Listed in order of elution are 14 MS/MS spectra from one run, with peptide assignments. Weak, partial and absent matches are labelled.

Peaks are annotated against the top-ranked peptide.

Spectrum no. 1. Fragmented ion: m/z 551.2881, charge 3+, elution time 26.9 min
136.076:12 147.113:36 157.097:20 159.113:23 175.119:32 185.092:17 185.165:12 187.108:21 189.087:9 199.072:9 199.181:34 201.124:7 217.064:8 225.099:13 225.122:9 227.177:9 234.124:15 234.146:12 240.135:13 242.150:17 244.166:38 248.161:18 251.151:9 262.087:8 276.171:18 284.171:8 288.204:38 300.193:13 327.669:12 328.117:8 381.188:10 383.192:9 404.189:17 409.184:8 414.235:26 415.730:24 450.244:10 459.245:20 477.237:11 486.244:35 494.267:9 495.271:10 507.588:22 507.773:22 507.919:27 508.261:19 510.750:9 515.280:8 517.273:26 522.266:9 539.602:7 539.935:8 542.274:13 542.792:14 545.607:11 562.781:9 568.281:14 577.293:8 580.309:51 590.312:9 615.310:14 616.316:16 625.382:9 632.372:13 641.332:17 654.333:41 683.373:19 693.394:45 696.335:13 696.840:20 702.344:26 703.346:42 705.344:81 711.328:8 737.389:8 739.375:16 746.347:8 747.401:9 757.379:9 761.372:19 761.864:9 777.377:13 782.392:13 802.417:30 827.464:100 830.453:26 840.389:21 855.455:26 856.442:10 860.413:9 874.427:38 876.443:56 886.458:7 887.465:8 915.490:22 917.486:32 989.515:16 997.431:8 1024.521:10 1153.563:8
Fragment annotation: nothing assigned
Peptide call: not identified

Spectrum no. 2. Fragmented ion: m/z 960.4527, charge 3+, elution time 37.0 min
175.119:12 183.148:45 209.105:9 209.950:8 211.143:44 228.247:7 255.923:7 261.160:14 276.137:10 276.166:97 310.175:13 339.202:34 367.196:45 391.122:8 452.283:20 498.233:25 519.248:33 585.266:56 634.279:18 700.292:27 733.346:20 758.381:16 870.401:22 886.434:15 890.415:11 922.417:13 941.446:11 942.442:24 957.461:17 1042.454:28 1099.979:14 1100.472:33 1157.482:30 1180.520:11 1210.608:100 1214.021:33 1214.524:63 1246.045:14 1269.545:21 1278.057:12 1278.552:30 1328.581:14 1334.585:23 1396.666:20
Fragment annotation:
175.119	y1
276.166	y2
519.248	y4
634.279	y5
733.346	y6
870.401	y7
941.446	y8
1157.482	y20²⁺
1214.021	y21²⁺
1278.057	y22²⁺
1334.585	y23²⁺
922.417	y24³⁺
211.143	b2
452.283	b4
1180.520	y10-H2O
1269.545	y22-NH3²⁺
183.148	a2
339.202	internal PLQ
942.442	y8 13C
1214.524	y21²⁺ 13C
1278.552	y22²⁺ 13C
Peptide call: LPLQIEDASRPETDDEQAHVN[+0.9840]QDTR at M+1 0.85
Elemental formula: C118H188N36O48; Bonds covered: 12 of 24

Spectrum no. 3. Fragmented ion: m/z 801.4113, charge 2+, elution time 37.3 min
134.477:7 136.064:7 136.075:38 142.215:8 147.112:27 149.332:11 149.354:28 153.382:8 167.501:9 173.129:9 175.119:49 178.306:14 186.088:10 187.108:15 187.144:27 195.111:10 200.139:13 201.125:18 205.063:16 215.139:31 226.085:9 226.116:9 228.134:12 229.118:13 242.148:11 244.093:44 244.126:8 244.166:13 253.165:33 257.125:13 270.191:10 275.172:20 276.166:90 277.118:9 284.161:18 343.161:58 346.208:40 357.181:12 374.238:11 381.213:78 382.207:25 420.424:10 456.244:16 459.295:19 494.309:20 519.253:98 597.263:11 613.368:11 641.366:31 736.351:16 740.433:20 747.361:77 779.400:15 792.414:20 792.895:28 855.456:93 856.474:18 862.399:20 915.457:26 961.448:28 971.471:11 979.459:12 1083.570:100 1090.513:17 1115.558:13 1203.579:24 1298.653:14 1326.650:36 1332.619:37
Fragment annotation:
175.119	y1
276.166	y2
519.253	y4
747.361	y6
862.399	y7
961.448	y8
1090.513	y9
1203.579	y10
1332.619	y11
270.191	b2
641.366	b5
740.433	b6
855.456	b7
1083.570	b9
1326.650	b11
253.165	b2-NH3
382.207	b3-NH3
494.309	b4-H2O
613.368	a5
1298.653	a11
792.414	precursor-H2O²⁺
792.895	precursor-NH3²⁺
201.125	internal EV-CO
229.118	internal EV
244.093	internal NE
343.161	internal LDN
Peptide call: VR[+14.0157]ELEVDLDNETR 0.90
Elemental formula: C66H112N20O26; Bonds covered: 9 of 12

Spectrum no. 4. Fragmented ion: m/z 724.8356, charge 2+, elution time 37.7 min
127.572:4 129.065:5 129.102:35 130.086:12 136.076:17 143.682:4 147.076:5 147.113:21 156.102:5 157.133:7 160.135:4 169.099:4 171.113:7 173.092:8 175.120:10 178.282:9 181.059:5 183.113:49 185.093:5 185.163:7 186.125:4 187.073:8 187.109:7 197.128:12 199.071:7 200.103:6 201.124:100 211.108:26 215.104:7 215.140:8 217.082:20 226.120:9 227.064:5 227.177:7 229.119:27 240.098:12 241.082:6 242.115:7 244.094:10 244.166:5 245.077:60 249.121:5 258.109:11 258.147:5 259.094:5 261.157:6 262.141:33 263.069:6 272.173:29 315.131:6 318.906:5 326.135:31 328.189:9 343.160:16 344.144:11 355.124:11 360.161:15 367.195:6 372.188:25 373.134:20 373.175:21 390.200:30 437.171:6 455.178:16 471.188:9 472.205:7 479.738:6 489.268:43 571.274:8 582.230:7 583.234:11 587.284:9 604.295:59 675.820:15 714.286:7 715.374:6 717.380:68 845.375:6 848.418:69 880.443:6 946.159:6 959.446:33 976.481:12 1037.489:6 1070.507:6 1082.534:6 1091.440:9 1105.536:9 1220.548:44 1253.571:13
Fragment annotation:
147.113	y1
262.141	y2
390.200	y3
489.268	y4
604.295	y5
717.380	y6
848.418	y7
976.481	y8
1220.548	y10
229.119	b2
344.144	b3
845.375	b7
129.102	y1-H2O
130.086	y1-NH3
372.188	y3-H2O
373.175	y3-NH3
959.446	y8-NH3
211.108	b2-H2O
326.135	b3-H2O
455.178	b4-H2O
583.234	b5-H2O
201.124	a2
187.109	internal VD-CO
215.104	internal VD
217.082	internal DE-CO
240.098	internal EQ-H2O
244.094	internal QN[+0.9840]
245.077	internal DE
258.109	internal EQ
328.189	internal LN[+0.9840]V
343.160	internal N[+0.9840]VQ
355.124	internal DEQ-H2O
360.161	internal MLN[+0.9840]
373.134	internal DEQ
472.205	internal VDEQ
Peptide call: EVDEQMLN[+0.9840]VQN[+0.9840]K 0.80 / EVDEQMIN[+0.9840]VQN[+0.9840]K 0.20
I/L variants: identical fragment masses.

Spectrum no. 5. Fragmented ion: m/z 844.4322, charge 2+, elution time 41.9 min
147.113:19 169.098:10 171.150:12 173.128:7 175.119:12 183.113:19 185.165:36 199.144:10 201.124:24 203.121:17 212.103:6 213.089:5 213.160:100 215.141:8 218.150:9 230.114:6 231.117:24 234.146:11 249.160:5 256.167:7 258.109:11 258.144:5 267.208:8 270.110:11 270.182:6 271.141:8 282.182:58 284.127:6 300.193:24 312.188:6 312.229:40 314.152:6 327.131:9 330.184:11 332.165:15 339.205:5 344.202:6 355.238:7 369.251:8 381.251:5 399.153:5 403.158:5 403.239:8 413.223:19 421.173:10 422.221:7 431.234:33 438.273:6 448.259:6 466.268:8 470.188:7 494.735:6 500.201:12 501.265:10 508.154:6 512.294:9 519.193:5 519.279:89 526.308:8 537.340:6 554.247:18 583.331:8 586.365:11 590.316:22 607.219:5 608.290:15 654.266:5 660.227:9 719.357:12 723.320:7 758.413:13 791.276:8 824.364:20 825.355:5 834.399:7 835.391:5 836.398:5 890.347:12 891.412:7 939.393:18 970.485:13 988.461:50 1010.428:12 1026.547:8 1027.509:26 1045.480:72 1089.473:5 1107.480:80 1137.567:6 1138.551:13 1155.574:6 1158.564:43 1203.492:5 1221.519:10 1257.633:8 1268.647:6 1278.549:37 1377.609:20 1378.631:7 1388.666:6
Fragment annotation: nothing assigned
Peptide call: no peptide assigned

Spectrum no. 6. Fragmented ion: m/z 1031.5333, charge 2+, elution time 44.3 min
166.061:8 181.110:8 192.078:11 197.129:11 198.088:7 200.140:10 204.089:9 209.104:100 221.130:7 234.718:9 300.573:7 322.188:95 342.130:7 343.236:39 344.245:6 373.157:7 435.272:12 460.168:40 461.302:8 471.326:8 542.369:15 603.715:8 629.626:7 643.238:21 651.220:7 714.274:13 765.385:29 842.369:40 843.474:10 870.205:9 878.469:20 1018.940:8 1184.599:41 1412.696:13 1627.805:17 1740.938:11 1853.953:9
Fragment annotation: nothing assigned
Peptide call: unknown

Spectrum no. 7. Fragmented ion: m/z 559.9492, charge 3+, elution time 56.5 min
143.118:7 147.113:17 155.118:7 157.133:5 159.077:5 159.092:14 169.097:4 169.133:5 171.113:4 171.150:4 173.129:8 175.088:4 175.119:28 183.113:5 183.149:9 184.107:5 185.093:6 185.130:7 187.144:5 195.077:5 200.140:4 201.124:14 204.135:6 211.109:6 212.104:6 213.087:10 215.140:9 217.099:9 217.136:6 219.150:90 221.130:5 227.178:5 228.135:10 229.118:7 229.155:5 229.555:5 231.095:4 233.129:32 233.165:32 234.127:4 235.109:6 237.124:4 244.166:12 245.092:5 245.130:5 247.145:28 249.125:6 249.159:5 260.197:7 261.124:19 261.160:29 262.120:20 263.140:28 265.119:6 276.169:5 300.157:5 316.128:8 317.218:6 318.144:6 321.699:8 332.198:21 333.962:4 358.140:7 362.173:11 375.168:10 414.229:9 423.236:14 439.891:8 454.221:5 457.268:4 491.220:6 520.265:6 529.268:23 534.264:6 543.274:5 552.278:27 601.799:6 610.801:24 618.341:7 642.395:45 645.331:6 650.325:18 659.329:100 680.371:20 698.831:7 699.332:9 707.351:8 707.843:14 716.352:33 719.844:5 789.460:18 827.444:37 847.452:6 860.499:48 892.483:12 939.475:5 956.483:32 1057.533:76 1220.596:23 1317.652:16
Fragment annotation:
175.119	y1
552.278	y4
680.371	y5
827.444	y6
414.229	y6²⁺
956.483	y7
1057.533	y8
529.268	y8²⁺
1220.596	y9
610.801	y9²⁺
1317.652	y10
659.329	y10²⁺
439.891	y10³⁺
716.352	y11²⁺
247.145	b2
534.264	y4-H2O
520.265	y8-H2O²⁺
601.799	y9-H2O²⁺
650.325	y10-H2O²⁺
707.351	y11-H2O²⁺
707.843	y11-NH3²⁺
219.150	a2
184.107	internal NP-CO
212.104	internal NP
217.099	internal FS-H2O
233.129	internal PY-CO
235.109	internal FS
237.124	internal YT-CO
261.124	internal PY
262.120	internal FN
265.119	internal YT
276.169	internal FK
362.173	internal PYT
375.168	internal NPY
Peptide call: VFNPYTEFKE[+14.0157]FSR 0.55 / VFNPYTEFKEFSR[+14.0157] 0.15
Positional isomers that this scan does not fully resolve.

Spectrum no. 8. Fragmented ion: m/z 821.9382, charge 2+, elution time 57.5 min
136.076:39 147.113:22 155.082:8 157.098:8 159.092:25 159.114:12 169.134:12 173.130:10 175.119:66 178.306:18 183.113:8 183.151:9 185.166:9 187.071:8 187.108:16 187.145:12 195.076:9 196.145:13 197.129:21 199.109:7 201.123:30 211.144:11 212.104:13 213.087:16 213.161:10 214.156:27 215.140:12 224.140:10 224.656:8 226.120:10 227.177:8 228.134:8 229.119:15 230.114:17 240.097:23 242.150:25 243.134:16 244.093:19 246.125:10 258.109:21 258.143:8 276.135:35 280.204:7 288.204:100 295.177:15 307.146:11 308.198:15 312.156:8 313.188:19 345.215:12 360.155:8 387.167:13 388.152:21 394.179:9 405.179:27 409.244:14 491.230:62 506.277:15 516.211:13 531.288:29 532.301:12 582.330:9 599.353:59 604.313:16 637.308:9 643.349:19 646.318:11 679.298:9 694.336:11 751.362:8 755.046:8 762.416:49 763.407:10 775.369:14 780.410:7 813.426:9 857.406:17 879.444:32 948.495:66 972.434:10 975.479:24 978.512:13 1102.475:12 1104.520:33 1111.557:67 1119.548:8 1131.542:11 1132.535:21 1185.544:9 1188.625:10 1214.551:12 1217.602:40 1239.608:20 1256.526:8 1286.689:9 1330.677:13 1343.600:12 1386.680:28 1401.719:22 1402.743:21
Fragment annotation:
175.119	y1
531.288	y4
646.318	y5
775.369	y6
975.479	y8
1104.520	y9
1217.602	y10
1330.677	y11
1401.719	y12
242.150	b2
313.188	b3
857.406	y7-NH3
224.140	b2-H2O
295.177	b3-H2O
409.244	b4-NH3
214.156	a2
813.426	precursor-NH3²⁺
Peptide call: QIAILETVEDIQN[+0.9840]R 0.95
Elemental formula: C70H119N19O26; Bonds covered: 9 of 13

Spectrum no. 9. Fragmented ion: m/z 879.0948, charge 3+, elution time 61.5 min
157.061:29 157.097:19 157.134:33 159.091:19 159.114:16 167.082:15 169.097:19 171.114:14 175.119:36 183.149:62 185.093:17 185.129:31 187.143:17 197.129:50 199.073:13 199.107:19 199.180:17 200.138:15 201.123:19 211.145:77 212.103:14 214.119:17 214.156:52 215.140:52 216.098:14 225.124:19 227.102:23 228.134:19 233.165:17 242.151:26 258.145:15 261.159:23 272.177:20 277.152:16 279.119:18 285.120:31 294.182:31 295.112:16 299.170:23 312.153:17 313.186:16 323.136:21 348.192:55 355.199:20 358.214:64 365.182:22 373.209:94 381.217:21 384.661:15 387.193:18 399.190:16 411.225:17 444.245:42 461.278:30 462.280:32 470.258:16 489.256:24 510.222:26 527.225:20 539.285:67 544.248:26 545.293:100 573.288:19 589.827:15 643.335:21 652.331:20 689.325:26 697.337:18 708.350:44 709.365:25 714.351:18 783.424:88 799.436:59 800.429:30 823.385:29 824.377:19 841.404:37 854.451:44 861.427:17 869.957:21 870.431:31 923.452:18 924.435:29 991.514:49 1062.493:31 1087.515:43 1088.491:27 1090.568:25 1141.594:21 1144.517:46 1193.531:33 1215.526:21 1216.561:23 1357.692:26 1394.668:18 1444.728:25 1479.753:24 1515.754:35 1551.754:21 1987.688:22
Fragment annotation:
545.293	y5
708.350	y6
823.385	y7
924.435	y8
1144.517	y10
544.248	b5
1193.531	b11
258.145	y2-H2O
527.225	b5-NH3
Peptide call: QMGNIVSQYDGLIAGYTDYPATEK at M+1 0.90
Elemental formula: C116H176N28O40S; Bonds covered: 7 of 23

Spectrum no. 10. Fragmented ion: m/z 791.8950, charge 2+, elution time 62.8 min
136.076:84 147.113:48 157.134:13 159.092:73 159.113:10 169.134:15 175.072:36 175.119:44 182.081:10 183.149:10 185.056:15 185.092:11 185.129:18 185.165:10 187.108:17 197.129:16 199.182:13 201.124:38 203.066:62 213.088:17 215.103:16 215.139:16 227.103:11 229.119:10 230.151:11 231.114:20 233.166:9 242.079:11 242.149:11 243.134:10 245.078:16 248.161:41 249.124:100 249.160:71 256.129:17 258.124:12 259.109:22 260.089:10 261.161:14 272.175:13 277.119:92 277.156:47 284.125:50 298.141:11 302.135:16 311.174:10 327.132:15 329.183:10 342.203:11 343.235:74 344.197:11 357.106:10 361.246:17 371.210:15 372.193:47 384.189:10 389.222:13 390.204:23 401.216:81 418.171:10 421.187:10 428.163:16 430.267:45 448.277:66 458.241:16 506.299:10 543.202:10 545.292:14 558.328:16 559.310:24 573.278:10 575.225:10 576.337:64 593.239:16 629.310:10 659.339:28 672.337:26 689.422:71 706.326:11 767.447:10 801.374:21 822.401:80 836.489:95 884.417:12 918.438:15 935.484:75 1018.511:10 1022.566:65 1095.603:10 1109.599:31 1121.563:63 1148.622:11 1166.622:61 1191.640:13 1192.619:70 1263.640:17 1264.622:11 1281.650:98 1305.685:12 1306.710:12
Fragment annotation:
147.113	y1
248.161	y2
361.246	y3
448.277	y4
576.337	y5
689.422	y6
836.489	y7
1022.566	y8
1109.599	y9
1166.622	y10
1281.650	y11
203.066	b2
302.135	b3
230.151	y2-H2O
343.235	y3-H2O
430.267	y4-H2O
558.328	y5-H2O
559.310	y5-NH3
1148.622	y10-H2O
1263.640	y11-H2O
1264.622	y11-NH3
185.056	b2-H2O
284.125	b3-H2O
543.202	b6-H2O
175.072	a2
242.079	internal N[+0.9840]GS-H2O
260.089	internal N[+0.9840]GS
311.174	internal IQS-H2O
329.183	internal IQS
389.222	internal FIQ
421.187	internal SWF
159.092	Imm-W
Peptide call: N[+0.9840]SVN[+0.9840]GSWFIQSLTK 0.98
Elemental formula: C71H107N17O24; Bonds covered: 12 of 13

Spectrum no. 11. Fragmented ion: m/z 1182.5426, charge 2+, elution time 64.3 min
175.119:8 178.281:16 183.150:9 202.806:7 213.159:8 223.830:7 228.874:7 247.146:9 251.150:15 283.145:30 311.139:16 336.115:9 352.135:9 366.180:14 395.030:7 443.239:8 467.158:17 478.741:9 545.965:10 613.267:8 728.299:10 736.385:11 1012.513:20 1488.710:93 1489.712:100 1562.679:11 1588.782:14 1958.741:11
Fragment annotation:
175.119	y1
736.385	y6
1012.513	y8
1488.710	y12
311.139	b2
283.145	a2
352.135	internal YMG
1489.712	y12 13C
Peptide call: FYMGYNVPSYEYLYNLGNR at M+1 0.45 / FYMGYN[+0.9840]VPSYEYLYNLGNR 0.45
Either deamidation, or the instrument picked a heavier isotope.

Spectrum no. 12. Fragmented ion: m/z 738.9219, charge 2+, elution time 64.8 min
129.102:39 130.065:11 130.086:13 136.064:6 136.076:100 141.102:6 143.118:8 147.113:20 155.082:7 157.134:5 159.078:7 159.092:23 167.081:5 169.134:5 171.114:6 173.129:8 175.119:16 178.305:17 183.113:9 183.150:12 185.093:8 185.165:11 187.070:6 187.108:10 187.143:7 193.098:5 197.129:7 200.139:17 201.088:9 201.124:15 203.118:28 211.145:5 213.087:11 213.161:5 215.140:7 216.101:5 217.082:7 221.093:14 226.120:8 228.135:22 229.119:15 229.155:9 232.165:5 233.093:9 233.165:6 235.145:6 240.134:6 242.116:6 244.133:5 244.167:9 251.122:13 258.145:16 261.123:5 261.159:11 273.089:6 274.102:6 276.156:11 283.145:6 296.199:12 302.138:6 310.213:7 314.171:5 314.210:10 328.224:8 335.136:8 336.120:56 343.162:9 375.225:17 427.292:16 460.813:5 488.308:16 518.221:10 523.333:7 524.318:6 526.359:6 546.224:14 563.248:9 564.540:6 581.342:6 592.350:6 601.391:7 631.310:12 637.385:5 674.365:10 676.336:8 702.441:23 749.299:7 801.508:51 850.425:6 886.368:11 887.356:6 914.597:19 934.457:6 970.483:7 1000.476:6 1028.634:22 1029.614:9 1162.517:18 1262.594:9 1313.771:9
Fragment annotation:
147.113	y1
276.156	y2
375.225	y3
488.308	y4
601.391	y5
702.441	y6
801.508	y7
914.597	y8
1028.634	y9
1313.771	y12
221.093	b2
336.120	b3
563.248	b5
676.336	b6
129.102	y1-H2O
130.086	y1-NH3
258.145	y2-H2O
546.224	b5-NH3
193.098	a2
296.199	internal IVT-H2O
310.213	internal TLL-H2O
314.210	internal IVT
328.224	internal TLL
343.162	internal N[+0.9840]LN
427.292	internal IVTL
136.076	Imm-Y
Peptide call: YGN[+0.9840]LNIVTLLVEK 0.98
Elemental formula: C68H113N15O21; Bonds covered: 12 of 12

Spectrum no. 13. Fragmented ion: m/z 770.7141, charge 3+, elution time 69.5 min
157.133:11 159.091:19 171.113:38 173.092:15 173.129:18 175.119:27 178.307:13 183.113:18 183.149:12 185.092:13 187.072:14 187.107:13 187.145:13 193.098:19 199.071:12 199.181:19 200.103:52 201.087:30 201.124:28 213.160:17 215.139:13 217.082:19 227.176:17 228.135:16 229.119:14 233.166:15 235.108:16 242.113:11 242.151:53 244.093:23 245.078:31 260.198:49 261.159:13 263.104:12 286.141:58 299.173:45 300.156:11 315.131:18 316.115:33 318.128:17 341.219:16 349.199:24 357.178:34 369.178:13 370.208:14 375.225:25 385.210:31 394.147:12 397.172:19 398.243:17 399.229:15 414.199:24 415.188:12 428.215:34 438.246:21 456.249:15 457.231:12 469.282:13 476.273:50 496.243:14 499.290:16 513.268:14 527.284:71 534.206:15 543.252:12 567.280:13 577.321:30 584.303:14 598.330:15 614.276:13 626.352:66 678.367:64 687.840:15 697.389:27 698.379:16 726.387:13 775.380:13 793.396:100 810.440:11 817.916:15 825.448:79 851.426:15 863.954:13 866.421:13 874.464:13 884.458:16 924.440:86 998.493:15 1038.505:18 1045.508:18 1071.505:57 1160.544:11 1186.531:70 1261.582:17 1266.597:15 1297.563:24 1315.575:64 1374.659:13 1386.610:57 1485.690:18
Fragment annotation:
260.198	y2
375.225	y3
476.273	y4
577.321	y5
678.367	y6
793.396	y7
924.440	y8
1071.505	y9
1186.531	y10
1315.575	y11
1386.610	y12
1485.690	y13
242.151	b2
357.178	b3
414.199	b4
513.268	b5
626.352	b6
697.389	b7
825.448	b8
775.380	y7-H2O
1297.563	y11-H2O
397.172	b4-NH3
496.243	b5-NH3
171.113	internal VA
173.092	internal AE-CO
199.071	internal DT-H2O
200.103	internal AQ
201.087	internal AE
201.124	internal N[+0.9840]L-CO
213.160	internal VI
217.082	internal DT
228.135	internal QV
229.119	internal N[+0.9840]L
235.108	internal DF-CO
244.093	internal QN[+0.9840]
245.078	internal ED
263.104	internal DF
299.173	internal AQV
300.156	internal VAE
316.115	internal AED
318.128	internal DTT
341.219	internal GVIA
370.208	internal AQVA
385.210	internal N[+0.9840]GVI
394.147	internal DFM
428.215	internal QVAE
Peptide call: LQN[+0.9840]GVIAQVAEDFMDTTTN[+0.9840]LK 0.98
Elemental formula: C99H160N24O37S; Bonds covered: 18 of 20

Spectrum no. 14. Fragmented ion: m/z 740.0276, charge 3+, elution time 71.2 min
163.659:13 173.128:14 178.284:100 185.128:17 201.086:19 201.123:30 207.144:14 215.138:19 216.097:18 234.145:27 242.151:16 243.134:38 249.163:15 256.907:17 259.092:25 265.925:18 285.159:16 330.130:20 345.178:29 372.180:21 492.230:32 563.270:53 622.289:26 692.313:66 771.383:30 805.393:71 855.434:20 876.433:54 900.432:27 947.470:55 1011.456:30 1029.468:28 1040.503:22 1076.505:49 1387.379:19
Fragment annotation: nothing assigned
Peptide call: not identified

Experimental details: Metaproteomic survey of the coral holobiont in nine reef-building coral species sampled as apparently healthy colonies or colonies with Stony Coral Tissue Loss Disease (SCTLD), to find molecular traits of disease progression shared across species. The runs here cover six species. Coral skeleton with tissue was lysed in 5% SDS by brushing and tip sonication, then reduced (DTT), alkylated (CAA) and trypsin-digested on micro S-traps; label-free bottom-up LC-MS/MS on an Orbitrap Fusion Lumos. Conditions of this sample: organism: Pseudodiploria clivosa; material: coral nubbin (tissue with skeleton). The proteins had been digested by trypsin. Source instrument: Orbitrap Fusion Lumos.